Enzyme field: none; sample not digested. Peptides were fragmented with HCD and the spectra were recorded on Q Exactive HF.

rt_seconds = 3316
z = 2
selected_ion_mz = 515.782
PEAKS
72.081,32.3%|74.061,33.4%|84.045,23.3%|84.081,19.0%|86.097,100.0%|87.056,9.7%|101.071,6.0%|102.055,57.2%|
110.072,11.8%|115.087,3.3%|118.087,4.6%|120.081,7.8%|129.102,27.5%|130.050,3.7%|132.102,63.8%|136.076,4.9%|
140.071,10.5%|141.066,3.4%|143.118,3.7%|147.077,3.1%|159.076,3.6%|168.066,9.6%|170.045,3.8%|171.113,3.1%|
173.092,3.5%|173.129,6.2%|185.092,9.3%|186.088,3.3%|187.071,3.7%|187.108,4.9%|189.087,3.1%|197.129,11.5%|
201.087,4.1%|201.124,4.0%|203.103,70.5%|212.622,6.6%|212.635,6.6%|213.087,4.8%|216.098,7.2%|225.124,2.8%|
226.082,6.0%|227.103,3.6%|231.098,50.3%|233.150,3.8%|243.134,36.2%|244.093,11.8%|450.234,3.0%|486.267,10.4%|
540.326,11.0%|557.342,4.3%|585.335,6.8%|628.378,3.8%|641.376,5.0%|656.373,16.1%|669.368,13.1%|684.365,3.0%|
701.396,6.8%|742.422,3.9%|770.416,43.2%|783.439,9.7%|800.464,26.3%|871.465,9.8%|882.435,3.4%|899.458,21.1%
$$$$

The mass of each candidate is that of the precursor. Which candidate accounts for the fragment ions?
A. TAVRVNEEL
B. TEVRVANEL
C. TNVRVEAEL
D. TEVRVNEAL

Candidate B, TEVRVANEL.

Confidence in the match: 99%
Fragment matches: immonium V 72.081, a1 74.061, immonium E-H2O 84.045, immonium L/I 86.097, immonium N 87.056, immonium E 102.055, y1 132.102, internal-VA-CO 143.118, internal-VA 171.113, internal-AN 186.088, a2 203.103, b2-H2O 213.087, internal-NE-CO 216.098, internal-NE-H2O 226.082, b2 231.098, y2-H2O 243.134, internal-NE 244.093, b8²⁺ 450.234, b4 486.267, a5 557.342, b5 585.335, a6 628.378, b6 656.373, y6-NH3 684.365, y6 701.396, a7 742.422, b7 770.416, y7-NH3 783.439, y7 800.464, a8 871.465, b8-NH3 882.435, b8 899.458